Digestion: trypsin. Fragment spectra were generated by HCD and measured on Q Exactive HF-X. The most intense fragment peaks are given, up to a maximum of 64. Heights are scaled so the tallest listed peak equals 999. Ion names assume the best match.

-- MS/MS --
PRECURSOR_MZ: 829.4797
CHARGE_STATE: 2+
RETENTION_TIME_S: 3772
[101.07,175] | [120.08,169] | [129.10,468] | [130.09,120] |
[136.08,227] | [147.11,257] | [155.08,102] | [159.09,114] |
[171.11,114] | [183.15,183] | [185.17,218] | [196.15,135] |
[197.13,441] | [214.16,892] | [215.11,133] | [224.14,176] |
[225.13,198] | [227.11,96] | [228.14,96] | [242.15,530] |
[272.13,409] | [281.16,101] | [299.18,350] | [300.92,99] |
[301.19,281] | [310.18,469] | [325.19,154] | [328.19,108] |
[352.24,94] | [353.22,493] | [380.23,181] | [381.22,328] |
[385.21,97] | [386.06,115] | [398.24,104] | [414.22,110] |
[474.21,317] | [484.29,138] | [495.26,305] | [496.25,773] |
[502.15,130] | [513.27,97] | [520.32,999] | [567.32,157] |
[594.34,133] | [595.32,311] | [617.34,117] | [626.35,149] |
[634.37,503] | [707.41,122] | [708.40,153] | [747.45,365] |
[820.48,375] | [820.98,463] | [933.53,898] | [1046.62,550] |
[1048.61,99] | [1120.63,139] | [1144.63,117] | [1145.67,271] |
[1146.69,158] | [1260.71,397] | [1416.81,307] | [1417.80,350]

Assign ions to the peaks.
147.11  y1
310.18  y2
520.32  y4
634.37  y5
747.45  y6
933.53  y7
1046.62  y8
1260.71  y10
1416.81  y12
242.15  b2
299.18  b3
398.24  b4
513.27  b5
129.10  y1-H2O
130.09  y1-NH3
617.34  y5-NH3
224.14  b2-H2O
225.13  b2-NH3
281.16  b3-H2O
380.23  b4-H2O
381.22  b4-NH3
495.26  b5-H2O
496.25  b5-NH3
594.34  b6-H2O
595.32  b6-NH3
708.40  b7-NH3
1120.63  b10-H2O
101.07  a1
214.16  a2
820.48  prec-H2O^2
171.11  LG internal
215.11  VD internal
228.14  LN internal
272.13  GVD internal
325.19  LNP internal
328.19  DVI internal
385.21  LGVD internal
414.22  WLN internal
136.08  Y immonium
159.09  W immonium
820.98  prec-H2O^2 M+1

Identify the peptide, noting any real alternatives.
QLGVDVIWLNPIYK
Confidence: secure